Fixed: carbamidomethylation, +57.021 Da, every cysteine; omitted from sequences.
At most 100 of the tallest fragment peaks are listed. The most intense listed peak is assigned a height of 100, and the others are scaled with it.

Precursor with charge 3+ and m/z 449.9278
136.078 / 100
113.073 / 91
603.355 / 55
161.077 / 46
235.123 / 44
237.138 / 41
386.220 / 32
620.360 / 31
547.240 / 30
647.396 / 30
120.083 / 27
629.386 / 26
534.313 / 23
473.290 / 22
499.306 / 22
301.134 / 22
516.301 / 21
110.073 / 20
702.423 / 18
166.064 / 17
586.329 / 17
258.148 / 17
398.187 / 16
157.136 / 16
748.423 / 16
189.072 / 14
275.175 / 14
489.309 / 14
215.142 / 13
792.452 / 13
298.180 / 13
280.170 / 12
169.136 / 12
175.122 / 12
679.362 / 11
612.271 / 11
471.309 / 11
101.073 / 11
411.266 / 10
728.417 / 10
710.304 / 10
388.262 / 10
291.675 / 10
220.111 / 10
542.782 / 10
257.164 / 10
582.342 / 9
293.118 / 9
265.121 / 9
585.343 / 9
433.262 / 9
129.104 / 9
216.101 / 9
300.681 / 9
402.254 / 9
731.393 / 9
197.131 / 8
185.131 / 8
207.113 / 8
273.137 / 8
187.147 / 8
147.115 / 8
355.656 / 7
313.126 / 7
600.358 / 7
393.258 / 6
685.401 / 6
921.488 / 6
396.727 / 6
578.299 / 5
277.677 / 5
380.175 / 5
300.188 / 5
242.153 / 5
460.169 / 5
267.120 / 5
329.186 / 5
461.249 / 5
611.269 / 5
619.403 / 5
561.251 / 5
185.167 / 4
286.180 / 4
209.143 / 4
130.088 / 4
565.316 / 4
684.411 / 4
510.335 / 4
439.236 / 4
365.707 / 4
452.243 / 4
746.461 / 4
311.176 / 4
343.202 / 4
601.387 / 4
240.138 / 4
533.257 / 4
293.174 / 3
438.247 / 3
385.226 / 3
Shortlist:
1) RTQLTQFANIR (confidence 99%)
Mods: none
Calculated monoisotopic mass: 1346.7419 Da
Error: +14.6 ppm
Matched intensity: 19%
Bonds covered: 7 of 10
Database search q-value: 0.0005
Organism: Brochothrix thermosphacta
Residues the ladder does not order: R1-Q3, N9-I10
Peak identities: 386.220 is b3 | 620.360 is y5 | 120.083 is F immonium | 473.290 is y4 | 499.306 is b4 | 748.423 is y6 | 175.122 is y1 | 471.309 is a4 | 101.073 is Q immonium | 728.417 is b6 | 291.675 is b5-18^2 | 582.342 is b5-18 | 300.681 is b5^2 | 402.254 is y3 | 731.393 is y6-17 | 600.358 is b5 | 438.247 is b7^2 | 385.226 is y3-17
Further peaks fit a co-eluting peptide: VHPVTLVNTLQK, charge 3, m/z 450.28; its peaks: 147.115 is y1 | 237.138 is b2 | 275.175 is y2 | 388.262 is y3 | 433.262 is b4 | 489.309 is y4 | 534.313 is b5 | 603.355 is y5 | 647.396 is b6 | 702.423 is y6

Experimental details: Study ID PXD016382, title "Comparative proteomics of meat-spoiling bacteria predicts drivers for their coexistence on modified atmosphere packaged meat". Recorded for this sample: material: bacterial cells; medium: meat simulation medium; time: exponential growth phase. The enzyme used for digestion was trypsin. Spectra were recorded on Q Exactive HF-X using HCD fragmentation.